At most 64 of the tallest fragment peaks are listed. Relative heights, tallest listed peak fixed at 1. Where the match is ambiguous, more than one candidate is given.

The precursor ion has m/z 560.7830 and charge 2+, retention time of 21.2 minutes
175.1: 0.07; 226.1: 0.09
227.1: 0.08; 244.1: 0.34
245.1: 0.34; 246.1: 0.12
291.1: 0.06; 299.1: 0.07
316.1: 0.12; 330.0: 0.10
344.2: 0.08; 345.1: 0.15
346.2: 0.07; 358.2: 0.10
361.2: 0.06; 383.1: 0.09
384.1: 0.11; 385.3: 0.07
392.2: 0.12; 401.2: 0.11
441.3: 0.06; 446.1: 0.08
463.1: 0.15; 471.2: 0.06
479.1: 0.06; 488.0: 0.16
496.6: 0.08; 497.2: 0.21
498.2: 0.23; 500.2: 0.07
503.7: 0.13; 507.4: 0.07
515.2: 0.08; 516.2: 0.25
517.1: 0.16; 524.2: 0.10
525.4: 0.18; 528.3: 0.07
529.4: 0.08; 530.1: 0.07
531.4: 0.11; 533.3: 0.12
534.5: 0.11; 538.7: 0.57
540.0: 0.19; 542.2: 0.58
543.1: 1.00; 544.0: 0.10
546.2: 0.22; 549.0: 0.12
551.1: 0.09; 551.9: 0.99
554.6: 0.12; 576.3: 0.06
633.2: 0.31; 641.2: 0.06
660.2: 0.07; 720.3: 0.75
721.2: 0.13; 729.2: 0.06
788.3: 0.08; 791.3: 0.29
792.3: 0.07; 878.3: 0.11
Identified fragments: 291.1 (y3); 392.2 (y4); 463.1 (y5); 576.3 (y6); 633.2 (y7); 720.3 (y8); 791.3 (y9); 878.3 (y10); 525.4 (y12^2+); 330.0 (b4); 401.2 (b5); 729.2 (b9); 446.1 (y5-NH3); 383.1 (b5-H2O); 384.1 (b5-NH3); 471.2 (b6-NH3); 641.2 (b8-NH3); 551.9 (precursor-H2O^2+); 721.2 (y8 iso1); 792.3 (y9 iso1)
Candidate peptides:
  AGNSASGLATSGK | 99%
Formula: C44H77N15O19
Calculated monoisotopic mass: 1119.5520 Da
Mass error: -0.5 ppm
Backbone bonds with an ion: 9 of 12
Protein match: Antigen 43 (flu, P39180)
Residues: 645-657
Termini: one end was not made by the enzyme

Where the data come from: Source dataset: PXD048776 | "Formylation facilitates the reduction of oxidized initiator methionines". The analysed material came from Escherichia coli. The sample: method: C18 nanoLC, Orbitrap Fusion Lumos, positive mode, DDA CID. Enzyme: trypsin. MS/MS fragmentation: CID. Expect fragment mass errors of up to 0.5 m/z.